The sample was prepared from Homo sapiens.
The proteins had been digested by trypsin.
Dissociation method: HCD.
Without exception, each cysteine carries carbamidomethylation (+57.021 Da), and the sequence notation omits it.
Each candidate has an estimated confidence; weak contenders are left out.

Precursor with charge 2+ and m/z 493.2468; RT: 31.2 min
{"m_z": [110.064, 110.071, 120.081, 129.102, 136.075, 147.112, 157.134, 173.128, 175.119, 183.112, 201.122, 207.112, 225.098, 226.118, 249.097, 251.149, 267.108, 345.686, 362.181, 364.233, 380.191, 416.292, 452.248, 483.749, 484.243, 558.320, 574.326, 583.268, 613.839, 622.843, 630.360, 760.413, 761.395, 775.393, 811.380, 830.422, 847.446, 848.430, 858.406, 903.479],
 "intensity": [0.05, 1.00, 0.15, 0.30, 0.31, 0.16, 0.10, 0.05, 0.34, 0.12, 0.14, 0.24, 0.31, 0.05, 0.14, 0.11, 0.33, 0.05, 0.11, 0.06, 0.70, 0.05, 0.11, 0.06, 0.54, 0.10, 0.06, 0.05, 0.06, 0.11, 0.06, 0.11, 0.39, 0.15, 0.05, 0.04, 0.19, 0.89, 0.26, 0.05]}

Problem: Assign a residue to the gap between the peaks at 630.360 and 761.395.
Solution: The interval measures 131.035 and matches methionine (M), residue mass 131.040.

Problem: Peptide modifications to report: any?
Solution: Yes. What should be reported: deamidation on N7.

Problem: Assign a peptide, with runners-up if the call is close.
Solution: HSMNILN[Deamidated]R
Confidence: 0.90
Other possibilities: HSMN[Deamidated]ILNR, probability 0.05

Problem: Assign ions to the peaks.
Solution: 175.12 y1; 630.36 y5; 761.40 y6; 848.43 y7; 225.10 b2; 583.27 b5; 811.38 b7; 830.42 y7-H2O; 484.24 precursor-H2O^2; 110.07 immonium H

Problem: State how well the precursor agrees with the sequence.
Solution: Computed m/z 493.2478, giving -2.1 ppm error.

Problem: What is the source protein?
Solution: ATP-dependent RNA helicase DDX19A (DDX19A, Q9NUU7), residues 446 to 453; it is shared, with other genes numbering 1.